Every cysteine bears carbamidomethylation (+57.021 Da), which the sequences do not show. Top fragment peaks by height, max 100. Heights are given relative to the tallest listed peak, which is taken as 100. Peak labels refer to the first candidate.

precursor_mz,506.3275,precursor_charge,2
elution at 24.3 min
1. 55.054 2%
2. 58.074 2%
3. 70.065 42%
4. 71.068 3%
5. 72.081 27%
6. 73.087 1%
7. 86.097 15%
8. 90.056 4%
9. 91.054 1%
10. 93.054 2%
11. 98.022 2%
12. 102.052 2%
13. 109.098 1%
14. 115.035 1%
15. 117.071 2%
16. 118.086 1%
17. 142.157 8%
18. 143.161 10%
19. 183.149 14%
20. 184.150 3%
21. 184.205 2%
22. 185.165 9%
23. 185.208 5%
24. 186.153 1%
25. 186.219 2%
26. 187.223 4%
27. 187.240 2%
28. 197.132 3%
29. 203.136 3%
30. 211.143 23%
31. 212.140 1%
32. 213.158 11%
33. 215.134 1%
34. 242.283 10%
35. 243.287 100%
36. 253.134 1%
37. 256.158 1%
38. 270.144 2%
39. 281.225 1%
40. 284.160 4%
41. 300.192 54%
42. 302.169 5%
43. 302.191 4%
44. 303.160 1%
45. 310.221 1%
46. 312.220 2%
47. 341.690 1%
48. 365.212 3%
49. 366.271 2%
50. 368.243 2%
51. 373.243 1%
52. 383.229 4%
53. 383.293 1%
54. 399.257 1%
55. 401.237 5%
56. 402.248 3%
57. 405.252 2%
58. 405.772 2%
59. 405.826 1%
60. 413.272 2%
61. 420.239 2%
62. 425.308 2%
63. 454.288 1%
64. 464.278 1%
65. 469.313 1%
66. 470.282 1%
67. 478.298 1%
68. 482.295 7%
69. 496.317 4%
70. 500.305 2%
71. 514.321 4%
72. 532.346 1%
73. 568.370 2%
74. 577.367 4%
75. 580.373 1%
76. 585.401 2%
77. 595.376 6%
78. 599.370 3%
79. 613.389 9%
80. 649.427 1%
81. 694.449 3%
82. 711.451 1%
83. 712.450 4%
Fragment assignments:
mz,ion
90.056,y1
203.136,y2
300.192,y3
213.158,b2
312.220,b3
399.257,b4
500.305,b5
613.389,b6
712.450,b7
482.295,b5-H2O
595.376,b6-H2O
694.449,b7-H2O
185.165,a2
183.149,internal PL-CO
211.143,internal PL
284.160,internal STL-H2O
302.169,internal STL
401.237,internal LVST
70.065,Imm-P
72.081,Imm-V
86.097,Imm-L/I
71.068,Imm-P isotope
Peptide: VLVSTLVPLA (99%)
Modified residues: none
Elemental formula: C48H86N10O13
Calculated mass: 1010.6376 Da
Mass error: +2.8 ppm
Intensity explained: 52%
Precursor neutral mass: 1010.640 Da

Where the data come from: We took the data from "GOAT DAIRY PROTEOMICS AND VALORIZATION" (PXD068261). Sample origin: Capra hircus. Recorded for this sample: strain: Murciano-Granadina; material: mature milk whey; time: full lactation; method: reversed-phase LC-MS/MS, positive mode, Q-TOF. Proteins were proteolysed with trypsin.